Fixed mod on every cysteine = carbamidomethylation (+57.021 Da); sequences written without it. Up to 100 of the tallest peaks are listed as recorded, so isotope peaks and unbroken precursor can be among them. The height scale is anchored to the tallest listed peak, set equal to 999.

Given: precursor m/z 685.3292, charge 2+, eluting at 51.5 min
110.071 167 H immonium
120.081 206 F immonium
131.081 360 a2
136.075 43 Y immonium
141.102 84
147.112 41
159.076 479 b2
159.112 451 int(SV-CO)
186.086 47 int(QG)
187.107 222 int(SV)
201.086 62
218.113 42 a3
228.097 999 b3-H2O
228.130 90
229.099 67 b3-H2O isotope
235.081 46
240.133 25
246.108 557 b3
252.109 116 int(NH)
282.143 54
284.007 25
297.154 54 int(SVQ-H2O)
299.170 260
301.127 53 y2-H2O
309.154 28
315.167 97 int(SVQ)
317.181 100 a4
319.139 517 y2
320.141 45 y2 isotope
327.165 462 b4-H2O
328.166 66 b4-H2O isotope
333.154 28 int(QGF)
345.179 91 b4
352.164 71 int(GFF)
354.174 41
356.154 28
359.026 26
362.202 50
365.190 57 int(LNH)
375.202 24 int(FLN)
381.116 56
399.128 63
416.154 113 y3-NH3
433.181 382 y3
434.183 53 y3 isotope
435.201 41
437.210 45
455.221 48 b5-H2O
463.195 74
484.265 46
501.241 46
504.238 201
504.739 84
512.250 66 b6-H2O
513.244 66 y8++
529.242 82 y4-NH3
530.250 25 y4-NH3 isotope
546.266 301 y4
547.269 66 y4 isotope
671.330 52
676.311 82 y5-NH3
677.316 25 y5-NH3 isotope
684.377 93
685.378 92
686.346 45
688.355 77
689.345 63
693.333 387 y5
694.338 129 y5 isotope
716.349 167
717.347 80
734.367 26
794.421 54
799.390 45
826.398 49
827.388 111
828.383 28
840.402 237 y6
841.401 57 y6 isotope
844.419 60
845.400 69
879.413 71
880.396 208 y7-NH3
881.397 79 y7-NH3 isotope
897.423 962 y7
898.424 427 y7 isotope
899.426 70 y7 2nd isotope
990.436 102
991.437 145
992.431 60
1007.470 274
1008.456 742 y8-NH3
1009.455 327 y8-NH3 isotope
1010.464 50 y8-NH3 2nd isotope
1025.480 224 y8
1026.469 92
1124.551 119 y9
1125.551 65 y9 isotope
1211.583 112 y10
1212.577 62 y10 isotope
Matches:
1. SASVQGFFLNHY (very high, 99%)
Modifications: none
Calculated mass: 1368.6463 Da
Protein match: Prostaglandin reductase 3 (PTGR3, Q8N4Q0)
Position in protein: 297-308
Stretches of unproven order: S1-A2, H11-Y12

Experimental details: Sample organism: Homo sapiens. Fragment ions were generated by HCD.